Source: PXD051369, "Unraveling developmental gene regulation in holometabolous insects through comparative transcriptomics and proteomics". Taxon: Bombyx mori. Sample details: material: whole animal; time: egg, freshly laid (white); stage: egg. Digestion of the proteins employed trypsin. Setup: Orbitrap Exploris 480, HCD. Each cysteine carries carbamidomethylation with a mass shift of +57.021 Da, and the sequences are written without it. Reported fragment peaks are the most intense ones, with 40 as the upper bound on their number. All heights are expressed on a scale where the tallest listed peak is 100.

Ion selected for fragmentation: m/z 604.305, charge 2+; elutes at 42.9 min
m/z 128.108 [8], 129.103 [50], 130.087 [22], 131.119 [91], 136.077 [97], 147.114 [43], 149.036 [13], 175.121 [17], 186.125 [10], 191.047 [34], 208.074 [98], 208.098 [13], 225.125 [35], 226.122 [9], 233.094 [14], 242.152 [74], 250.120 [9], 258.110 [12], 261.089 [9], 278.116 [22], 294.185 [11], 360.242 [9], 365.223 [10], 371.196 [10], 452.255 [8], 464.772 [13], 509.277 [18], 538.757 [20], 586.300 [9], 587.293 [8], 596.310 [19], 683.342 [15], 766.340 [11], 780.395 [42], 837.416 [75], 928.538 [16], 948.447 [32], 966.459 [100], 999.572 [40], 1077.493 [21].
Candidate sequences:
  LQEGPSSGSAFK: 0.99
PTMs: none | Elemental formula: C52H82N14O19 | Calculated monoisotopic mass: 1206.5881 Da | Explained intensity: 53% | Backbone bonds with an ion: 10 of 11 | Order not fixed by the main ion series: L1-Q2
Identified fragments:
129.10  y1-H2O
130.09  y1-NH3
147.11  y1
225.13  b2-NH3
242.15  b2
258.11  internal QE
294.19  y2
365.22  y3
371.20  b3
452.26  y4
509.28  y5
538.76  y11-H2O++
596.31  y6
683.34  y7
780.40  y8
837.42  y9
948.45  y10-H2O
966.46  y10
1077.49  y11-NH3